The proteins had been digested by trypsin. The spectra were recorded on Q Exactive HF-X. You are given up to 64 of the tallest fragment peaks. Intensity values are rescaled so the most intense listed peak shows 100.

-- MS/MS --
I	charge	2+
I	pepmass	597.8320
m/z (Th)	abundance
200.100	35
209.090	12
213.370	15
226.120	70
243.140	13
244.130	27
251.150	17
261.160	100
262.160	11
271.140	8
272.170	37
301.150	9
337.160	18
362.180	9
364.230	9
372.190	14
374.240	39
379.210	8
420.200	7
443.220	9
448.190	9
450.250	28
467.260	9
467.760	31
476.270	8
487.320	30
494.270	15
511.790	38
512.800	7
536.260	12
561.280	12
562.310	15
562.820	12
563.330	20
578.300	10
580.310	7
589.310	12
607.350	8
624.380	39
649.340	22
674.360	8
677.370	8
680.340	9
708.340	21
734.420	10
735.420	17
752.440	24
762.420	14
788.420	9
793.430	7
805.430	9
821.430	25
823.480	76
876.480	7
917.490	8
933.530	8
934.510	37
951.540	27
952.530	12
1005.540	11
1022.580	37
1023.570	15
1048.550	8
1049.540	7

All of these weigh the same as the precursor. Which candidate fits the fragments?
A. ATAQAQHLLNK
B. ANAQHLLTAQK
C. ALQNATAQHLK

Result: A, ATAQAQHLLNK. Matches (b and y ions) = 19 for A, 2 for B and 2 for C.

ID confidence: high
Ion assignments: b3-H2O = 226.12 | b3 = 244.13 | internal HL = 251.15 | y2 = 261.16 | internal AQA = 271.14 | internal TAQ = 301.15 | internal AQH = 337.16 | b4 = 372.19 | y3 = 374.24 | internal QHL = 379.21 | b5 = 443.22 | b9^2 = 467.76 | y8^2 = 476.27 | y4 = 487.32 | y9^2 = 511.79 | y10^2 = 562.31 | precursor-NH3^2 = 589.31 | y5-NH3 = 607.35 | y5 = 624.38 | b7 = 708.34 | y6-NH3 = 735.42 | y6 = 752.44 | a8 = 793.43 | b8 = 821.43 | y7 = 823.48 | b9-NH3 = 917.49 | b9 = 934.51 | y8 = 951.54 | y9-NH3 = 1005.54 | y9 = 1022.58 | b10 = 1048.55